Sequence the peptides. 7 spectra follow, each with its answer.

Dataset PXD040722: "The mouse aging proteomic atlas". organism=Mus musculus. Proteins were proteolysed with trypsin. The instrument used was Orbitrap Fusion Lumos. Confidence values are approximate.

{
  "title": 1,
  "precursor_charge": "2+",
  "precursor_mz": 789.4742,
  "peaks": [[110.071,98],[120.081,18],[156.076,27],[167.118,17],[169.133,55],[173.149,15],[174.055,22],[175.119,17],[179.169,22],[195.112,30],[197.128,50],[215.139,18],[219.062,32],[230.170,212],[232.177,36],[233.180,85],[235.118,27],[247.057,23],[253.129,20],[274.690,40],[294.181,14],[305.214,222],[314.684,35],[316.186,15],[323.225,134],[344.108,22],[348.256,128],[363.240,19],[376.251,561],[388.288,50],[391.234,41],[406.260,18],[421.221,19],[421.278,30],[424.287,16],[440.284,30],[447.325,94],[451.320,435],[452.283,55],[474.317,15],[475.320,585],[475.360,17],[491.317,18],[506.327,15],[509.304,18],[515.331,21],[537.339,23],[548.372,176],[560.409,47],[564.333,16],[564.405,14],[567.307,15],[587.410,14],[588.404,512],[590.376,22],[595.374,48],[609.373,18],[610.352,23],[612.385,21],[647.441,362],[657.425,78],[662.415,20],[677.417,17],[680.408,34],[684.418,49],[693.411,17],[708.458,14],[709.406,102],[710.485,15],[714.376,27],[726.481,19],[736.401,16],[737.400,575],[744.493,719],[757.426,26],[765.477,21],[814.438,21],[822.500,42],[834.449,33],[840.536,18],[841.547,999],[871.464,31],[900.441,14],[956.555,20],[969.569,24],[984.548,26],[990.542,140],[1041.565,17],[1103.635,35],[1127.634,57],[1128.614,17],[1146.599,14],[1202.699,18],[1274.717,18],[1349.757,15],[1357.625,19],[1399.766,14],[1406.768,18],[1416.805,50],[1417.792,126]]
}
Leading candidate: [+304.2071]-AVLC[+45.9877]PPPVK[+304.2071]
Certainty: 0.90
Not ruled out: none
Annotated peaks: 451.320 is y1 +K[+304.2071], 647.441 is y3 +PV, 744.493 is y4 +P, 841.547 is y5 +P, 421.278 is y5++, 990.542 is y6 +C[+45.9877], 1103.635 is y7 +L, 1202.699 is y8 +V, 376.251 is b1 +[+304.2071]-A, 475.320 is b2 +V, 588.404 is b3 +L, 737.400 is b4 +C[+45.9877], 834.449 is b5 +P, 1127.634 is b8 +PPV, 726.481 is y4-H2O, 348.256 is a1, 447.325 is a2, 560.409 is a3, 709.406 is a4, 167.118 is int(PP-CO), 169.133 is int(PV-CO), 195.112 is int(PP), 197.128 is int(PV), 219.062 is int(C[+45.9877]P-CO), 247.057 is int(C[+45.9877]P), 294.181 is int(PPV), 344.108 is int(C[+45.9877]PP), 391.234 is int(PPPV), 305.214 is cleaved tag

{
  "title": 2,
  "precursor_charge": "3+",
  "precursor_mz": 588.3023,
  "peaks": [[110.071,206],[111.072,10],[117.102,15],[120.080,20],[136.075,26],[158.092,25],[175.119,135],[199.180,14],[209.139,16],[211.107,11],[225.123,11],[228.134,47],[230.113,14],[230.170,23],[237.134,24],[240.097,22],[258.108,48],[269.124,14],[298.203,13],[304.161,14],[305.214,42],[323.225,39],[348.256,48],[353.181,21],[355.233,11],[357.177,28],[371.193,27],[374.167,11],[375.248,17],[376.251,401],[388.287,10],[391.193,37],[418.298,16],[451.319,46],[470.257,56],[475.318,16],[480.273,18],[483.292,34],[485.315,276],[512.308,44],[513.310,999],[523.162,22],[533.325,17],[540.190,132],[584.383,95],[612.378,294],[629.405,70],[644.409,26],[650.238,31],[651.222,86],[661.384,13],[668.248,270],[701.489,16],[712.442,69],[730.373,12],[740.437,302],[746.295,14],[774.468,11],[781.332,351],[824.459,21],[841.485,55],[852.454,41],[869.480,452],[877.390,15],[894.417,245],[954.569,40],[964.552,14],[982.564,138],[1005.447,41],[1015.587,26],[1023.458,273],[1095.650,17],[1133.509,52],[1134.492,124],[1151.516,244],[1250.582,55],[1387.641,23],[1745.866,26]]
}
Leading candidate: [+304.2071]-AHVQELLQC[+45.9877]SER
Certainty: 0.90
Not ruled out: none
Annotated peaks: 175.119 is y1 +R, 304.161 is y2 +E, 391.193 is y3 +S, 540.190 is y4 +C[+45.9877], 668.248 is y5 +Q, 781.332 is y6 +L, 894.417 is y7 +L, 1023.458 is y8 +E, 1151.516 is y9 +Q, 1250.582 is y10 +V, 1387.641 is y11 +H, 376.251 is b1 +[+304.2071]-A, 513.310 is b2 +H, 612.378 is b3 +V, 740.437 is b4 +Q, 869.480 is b5 +E, 982.564 is b6 +L, 1095.650 is b7 +L, 730.373 is b10++ +QC[+45.9877]S, 158.092 is y1-NH3, 374.167 is y3-NH3, 523.162 is y4-NH3, 650.238 is y5-H2O, 651.222 is y5-NH3, 877.390 is y7-NH3, 1005.447 is y8-H2O, 1133.509 is y9-H2O, 1134.492 is y9-NH3, 852.454 is b5-NH3, 964.552 is b6-H2O, 348.256 is a1, 485.315 is a2, 584.383 is a3, 712.442 is a4, 841.485 is a5, 954.569 is a6, 209.139 is int(HV-CO), 228.134 is int(VQ), 230.113 is int(QE-CO), 237.134 is int(HV), 240.097 is int(QE-H2O), 258.108 is int(QE), 353.181 is int(QEL-H2O), 355.233 is int(LLQ), 357.177 is int(VQE), 371.193 is int(QEL), 470.257 is int(VQEL), 110.071 is imm. H, 305.214 is cleaved tag

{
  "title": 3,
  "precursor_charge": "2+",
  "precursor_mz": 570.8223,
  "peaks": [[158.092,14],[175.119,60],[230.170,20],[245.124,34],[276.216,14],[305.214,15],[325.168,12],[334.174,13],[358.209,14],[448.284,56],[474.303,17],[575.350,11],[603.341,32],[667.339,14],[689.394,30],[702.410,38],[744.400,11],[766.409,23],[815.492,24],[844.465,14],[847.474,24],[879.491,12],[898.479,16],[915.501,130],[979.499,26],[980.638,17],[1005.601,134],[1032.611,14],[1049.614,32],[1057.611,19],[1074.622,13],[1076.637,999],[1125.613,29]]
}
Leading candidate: [TMTpro]-M[Oxidation]NTVLSR
Certainty: 0.90
Not ruled out: none
Annotated peaks: 175.119 is y1 +R, 474.303 is y4 +VLS, 575.350 is y5 +T, 689.394 is y6 +N, 667.339 is b3 +[TMTpro]-M[Oxidation]NT, 766.409 is b4 +V, 879.491 is b5 +L, 158.092 is y1-NH3, 245.124 is y2-NH3, 358.209 is y3-NH3, 603.341 is b3-CH4SO, 702.410 is b4-CH4SO, 815.492 is b5-CH4SO, 305.214 is cleaved tag

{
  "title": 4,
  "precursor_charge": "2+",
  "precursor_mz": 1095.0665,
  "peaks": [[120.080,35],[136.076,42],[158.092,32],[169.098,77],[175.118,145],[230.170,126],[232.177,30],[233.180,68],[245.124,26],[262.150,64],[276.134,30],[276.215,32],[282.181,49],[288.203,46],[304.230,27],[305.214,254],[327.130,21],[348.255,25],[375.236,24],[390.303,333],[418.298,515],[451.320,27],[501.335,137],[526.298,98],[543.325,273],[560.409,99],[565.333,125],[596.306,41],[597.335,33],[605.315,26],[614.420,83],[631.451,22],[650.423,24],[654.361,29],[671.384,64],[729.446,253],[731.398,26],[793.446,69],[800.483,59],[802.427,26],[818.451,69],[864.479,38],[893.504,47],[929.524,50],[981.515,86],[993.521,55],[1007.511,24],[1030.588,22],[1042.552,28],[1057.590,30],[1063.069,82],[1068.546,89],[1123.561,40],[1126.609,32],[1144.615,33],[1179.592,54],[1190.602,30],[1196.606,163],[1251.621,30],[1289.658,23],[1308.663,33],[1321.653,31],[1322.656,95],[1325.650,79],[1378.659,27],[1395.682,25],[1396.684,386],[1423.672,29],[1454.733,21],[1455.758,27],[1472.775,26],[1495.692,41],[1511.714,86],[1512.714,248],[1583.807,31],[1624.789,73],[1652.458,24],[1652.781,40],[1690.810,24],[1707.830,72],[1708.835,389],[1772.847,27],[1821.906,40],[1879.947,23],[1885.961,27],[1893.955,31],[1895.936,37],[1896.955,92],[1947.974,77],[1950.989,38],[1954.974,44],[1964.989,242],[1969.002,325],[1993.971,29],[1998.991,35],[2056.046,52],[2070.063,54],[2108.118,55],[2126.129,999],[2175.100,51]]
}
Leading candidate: [TMTpro]-LM[Oxidation]IDAEQSYFQPAISR
Certainty: 0.99
Not ruled out: none
Annotated peaks: 175.118 is y1 +R, 262.150 is y2 +S, 375.236 is y3 +I, 543.325 is y5 +PA, 671.384 is y6 +Q, 818.451 is y7 +F, 981.515 is y8 +Y, 1068.546 is y9 +S, 1196.606 is y10 +Q, 1325.650 is y11 +E, 1396.684 is y12 +A, 1511.714 is y13 +D, 1624.789 is y14 +I, 418.298 is b1 +[TMTpro]-L, 565.333 is b2 +M[Oxidation], 793.446 is b4 +ID, 864.479 is b5 +A, 993.521 is b6 +E, 158.092 is y1-NH3, 245.124 is y2-NH3, 526.298 is y5-NH3, 654.361 is y6-NH3, 1707.830 is y15-CH4SO, 501.335 is b2-CH4SO, 614.420 is b3-CH4SO, 729.446 is b4-CH4SO, 800.483 is b5-CH4SO, 929.524 is b6-CH4SO, 1057.590 is b7-CH4SO, 1144.615 is b8-CH4SO, 1190.602 is b8-H2O, 390.303 is a1, 650.423 is a3, 1063.069 is p-CH4SO++, 282.181 is int(PAI), 120.080 is imm. F, 136.076 is imm. Y, 305.214 is cleaved tag

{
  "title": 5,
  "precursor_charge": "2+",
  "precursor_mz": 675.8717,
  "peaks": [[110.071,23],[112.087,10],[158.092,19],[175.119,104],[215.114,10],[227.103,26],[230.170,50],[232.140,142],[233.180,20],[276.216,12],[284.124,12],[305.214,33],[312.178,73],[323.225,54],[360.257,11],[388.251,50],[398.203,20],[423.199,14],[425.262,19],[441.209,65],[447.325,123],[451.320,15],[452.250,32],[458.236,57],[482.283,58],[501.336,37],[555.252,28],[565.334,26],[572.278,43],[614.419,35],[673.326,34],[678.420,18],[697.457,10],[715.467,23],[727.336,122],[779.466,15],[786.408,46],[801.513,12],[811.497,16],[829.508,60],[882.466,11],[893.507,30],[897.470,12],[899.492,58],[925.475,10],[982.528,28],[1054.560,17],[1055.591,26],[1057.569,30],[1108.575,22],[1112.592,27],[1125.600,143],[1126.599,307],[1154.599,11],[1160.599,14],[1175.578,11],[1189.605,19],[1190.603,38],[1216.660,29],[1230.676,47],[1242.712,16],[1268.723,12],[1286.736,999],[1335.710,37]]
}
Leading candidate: [TMTpro]-M[Oxidation]ILTNPEGR
Certainty: 0.99
Not ruled out: none
Annotated peaks: 175.119 is y1 +R, 232.140 is y2 +G, 458.236 is y4 +PE, 572.278 is y5 +N, 673.326 is y6 +T, 786.408 is y7 +L, 899.492 is y8 +I, 452.250 is b1 +[TMTpro]-M[Oxidation], 565.334 is b2 +I, 678.420 is b3 +L, 779.466 is b4 +T, 893.507 is b5 +N, 158.092 is y1-NH3, 215.114 is y2-NH3, 441.209 is y4-NH3, 555.252 is y5-NH3, 882.466 is y8-NH3, 501.336 is b2-CH4SO, 614.419 is b3-CH4SO, 715.467 is b4-CH4SO, 829.508 is b5-CH4SO, 284.124 is int(PEG), 112.087 is imm. R-NH3, 305.214 is cleaved tag

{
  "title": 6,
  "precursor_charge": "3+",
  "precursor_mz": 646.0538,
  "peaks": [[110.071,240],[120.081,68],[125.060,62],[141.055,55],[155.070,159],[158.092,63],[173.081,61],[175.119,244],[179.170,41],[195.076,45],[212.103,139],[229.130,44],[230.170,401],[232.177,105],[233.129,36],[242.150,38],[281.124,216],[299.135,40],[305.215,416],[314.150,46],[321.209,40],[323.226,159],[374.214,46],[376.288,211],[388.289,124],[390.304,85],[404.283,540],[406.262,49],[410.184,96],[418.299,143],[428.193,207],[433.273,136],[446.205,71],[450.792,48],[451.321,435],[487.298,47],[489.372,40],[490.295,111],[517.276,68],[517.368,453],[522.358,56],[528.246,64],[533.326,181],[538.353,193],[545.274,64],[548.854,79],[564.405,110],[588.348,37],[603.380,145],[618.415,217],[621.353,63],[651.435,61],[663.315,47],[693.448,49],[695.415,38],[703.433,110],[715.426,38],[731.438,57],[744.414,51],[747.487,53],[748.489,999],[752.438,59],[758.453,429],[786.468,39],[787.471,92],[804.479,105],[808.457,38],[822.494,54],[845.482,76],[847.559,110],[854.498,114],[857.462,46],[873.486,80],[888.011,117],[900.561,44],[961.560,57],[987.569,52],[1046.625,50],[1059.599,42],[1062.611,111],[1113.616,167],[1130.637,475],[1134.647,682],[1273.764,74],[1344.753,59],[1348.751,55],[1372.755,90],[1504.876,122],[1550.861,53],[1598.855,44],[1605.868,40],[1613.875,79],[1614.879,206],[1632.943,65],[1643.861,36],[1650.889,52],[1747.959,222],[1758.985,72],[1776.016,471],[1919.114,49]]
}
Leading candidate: [TMTpro]-QGLQNLREEIK[TMTpro]
Certainty: 0.90
Not ruled out: none
Annotated peaks: 451.321 is y1 +K[TMTpro], 564.405 is y2 +I, 693.448 is y3 +E, 822.494 is y4 +E, 433.273 is b1 +[TMTpro]-Q, 490.295 is b2 +G, 603.380 is b3 +L, 731.438 is b4 +Q, 845.482 is b5 +N, 1372.755 is b9, 804.479 is y4-H2O, 961.560 is y5-NH3, 715.426 is y9-NH3++, 1344.753 is a9, 305.215 is cleaved tag

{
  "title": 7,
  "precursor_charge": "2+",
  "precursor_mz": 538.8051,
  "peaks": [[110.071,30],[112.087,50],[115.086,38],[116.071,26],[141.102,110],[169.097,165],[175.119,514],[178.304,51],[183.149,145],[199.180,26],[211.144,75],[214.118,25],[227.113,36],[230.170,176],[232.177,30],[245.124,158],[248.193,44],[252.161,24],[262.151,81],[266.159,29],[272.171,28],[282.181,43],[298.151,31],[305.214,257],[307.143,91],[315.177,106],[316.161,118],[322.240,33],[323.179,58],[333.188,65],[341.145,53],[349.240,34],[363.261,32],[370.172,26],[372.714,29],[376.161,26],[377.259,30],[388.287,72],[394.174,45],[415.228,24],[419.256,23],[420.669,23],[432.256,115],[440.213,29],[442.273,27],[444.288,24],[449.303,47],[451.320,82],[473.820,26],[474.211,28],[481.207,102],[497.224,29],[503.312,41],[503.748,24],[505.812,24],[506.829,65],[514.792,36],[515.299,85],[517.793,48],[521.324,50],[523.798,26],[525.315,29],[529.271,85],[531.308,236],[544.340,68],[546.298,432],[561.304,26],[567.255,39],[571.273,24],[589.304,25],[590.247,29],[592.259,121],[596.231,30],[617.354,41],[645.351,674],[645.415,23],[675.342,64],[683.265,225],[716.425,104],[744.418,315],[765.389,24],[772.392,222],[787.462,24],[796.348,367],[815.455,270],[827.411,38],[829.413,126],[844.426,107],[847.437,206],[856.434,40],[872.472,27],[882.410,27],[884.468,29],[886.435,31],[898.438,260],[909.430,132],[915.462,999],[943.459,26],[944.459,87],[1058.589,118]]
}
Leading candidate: [TMTpro]-PENVASR
Certainty: 0.99
Not ruled out: none
Annotated peaks: 175.119 is y1 +R, 262.151 is y2 +S, 333.188 is y3 +A, 432.256 is y4 +V, 546.298 is y5 +N, 675.342 is y6 +E, 531.308 is b2 +[TMTpro]-PE, 645.351 is b3 +N, 744.418 is b4 +V, 815.455 is b5 +A, 245.124 is y2-NH3, 315.177 is y3-H2O, 316.161 is y3-NH3, 415.228 is y4-NH3, 529.271 is y5-NH3, 503.312 is a2, 617.354 is a3, 716.425 is a4, 787.462 is a5, 112.087 is imm. R-NH3, 305.214 is cleaved tag